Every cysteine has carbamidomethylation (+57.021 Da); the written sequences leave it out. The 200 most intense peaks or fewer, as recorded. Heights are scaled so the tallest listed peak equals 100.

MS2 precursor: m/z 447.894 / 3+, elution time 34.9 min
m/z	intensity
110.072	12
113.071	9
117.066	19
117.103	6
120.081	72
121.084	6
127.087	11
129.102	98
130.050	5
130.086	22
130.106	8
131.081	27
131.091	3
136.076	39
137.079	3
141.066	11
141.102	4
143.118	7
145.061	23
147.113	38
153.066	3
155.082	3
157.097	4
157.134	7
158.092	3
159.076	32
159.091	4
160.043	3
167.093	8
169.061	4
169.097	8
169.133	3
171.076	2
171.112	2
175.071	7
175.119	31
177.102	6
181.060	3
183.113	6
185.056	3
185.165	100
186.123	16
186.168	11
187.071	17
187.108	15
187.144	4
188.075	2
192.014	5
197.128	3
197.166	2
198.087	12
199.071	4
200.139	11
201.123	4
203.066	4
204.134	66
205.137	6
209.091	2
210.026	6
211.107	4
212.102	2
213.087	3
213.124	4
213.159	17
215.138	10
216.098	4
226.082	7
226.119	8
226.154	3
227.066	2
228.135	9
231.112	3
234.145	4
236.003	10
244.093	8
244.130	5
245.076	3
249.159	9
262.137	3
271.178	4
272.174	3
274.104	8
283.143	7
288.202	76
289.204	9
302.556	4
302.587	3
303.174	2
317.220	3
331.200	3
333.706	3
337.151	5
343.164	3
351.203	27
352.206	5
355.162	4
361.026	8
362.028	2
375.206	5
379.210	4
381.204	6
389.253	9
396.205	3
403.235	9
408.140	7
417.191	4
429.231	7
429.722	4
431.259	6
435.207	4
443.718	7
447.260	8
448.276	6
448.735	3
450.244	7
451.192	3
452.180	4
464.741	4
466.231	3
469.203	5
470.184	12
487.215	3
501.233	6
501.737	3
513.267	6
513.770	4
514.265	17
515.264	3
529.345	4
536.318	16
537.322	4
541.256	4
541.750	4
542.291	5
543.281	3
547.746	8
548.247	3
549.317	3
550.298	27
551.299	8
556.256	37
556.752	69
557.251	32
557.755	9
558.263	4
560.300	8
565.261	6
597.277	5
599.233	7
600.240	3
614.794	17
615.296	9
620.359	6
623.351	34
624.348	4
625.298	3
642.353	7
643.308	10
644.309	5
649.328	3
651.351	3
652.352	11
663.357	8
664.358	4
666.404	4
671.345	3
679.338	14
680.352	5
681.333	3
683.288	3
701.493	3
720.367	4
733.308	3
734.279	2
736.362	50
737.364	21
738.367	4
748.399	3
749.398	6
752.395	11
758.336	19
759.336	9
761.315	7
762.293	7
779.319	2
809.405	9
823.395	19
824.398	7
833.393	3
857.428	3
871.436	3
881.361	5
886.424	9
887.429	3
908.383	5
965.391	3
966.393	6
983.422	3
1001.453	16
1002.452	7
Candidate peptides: {"LVQDKDEYFGK": "99%"}
Formula: C61H92N14O20 | Bond coverage: 10 of 10 | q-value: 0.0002 | From protein: Apolipophorin (GEV33_014302, A0A8J6LD42) | Species: Tenebrio molitor | Order taken from the database: none
Ions assigned: 120.081: Imm-F | 121.084: Imm-F iso1 | 129.102: y1-H2O+ | 130.086: y1-NH3+ | 130.106: y1-H2O+ iso1 | 131.091: y1-NH3+ iso1 | 136.076: Imm-Y | 137.079: Imm-Y iso1 | 147.113: y1+ | 185.165: a2+ | 186.123: y2-H2O+ | 186.168: a2+ iso1 | 187.108: y2-NH3+ | 204.134: y2+ | 205.137: y2+ iso1 | 213.159: b2+ | 351.203: y3+ | 352.206: y3+ iso1 | 408.140: internal DEY | 435.207: y7-NH3++ | 443.718: y7++ | 487.215: internal QDKD | 501.233: y8++ | 501.737: y8++ iso1 | 514.265: y4+ | 515.264: y4+ iso1 | 556.256: y9-H2O++ | 556.752: y9-NH3++ | 557.251: y9-NH3++ iso1 | 557.755: y9-NH3++ iso2 | 565.261: y9++ | 614.794: y10++ | 615.296: y10++ iso1 | 625.298: y5-H2O+ | 643.308: y5+ | 644.309: y5+ iso1 | 758.336: y6+ | 759.336: y6+ iso1 | 886.424: y7+ | 887.429: y7+ iso1 | 1001.453: y8+ | 1002.452: y8+ iso1

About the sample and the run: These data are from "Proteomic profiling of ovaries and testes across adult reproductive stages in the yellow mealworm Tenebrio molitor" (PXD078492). Source organism: Tenebrio molitor. Conditions of this sample: material: ovary; time: 1 days post-eclosion. The sample was digested using trypsin. Fragmentation: HCD; instrument: Q Exactive HF.